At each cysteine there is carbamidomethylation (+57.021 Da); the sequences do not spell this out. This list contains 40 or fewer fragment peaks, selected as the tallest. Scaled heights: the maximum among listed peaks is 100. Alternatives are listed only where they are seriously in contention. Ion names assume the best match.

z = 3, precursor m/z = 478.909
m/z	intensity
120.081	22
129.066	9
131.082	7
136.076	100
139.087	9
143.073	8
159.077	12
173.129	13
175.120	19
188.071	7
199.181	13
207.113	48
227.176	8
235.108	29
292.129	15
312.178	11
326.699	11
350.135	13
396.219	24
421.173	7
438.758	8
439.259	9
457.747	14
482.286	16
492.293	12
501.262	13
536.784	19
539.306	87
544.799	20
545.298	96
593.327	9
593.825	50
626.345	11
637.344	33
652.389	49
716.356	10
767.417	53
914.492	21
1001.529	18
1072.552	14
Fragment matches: y1+ = 175.120 | y2+ = 312.178 | y4+ = 482.286 | y5+ = 539.306 | y6+ = 652.389 | y6++ = 326.699 | y7+ = 767.417 | y8+ = 914.492 | y8++ = 457.747 | y9++ = 501.262 | y10+ = 1072.552 | y10++ = 536.784 | b2+ = 129.066 | b3+ = 292.129 | int(AS-CO) = 131.082 | int(AS) = 159.077 | int(AY-CO) = 207.113 | int(AY) = 235.108 | int(SFD) = 350.135 | int(ASFD) = 421.173 | immonium F = 120.081 | immonium Y = 136.076
Putative peptide: GAYAASFDLGGLHR
Estimated confidence: almost certain, 99%
Modified residues: none; Backbone bonds with an ion: 11 of 13; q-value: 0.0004; Measured neutral mass: 1433.705 Da

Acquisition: Digestion protease: trypsin. Recorded with HCD fragmentation (instrument: Q Exactive).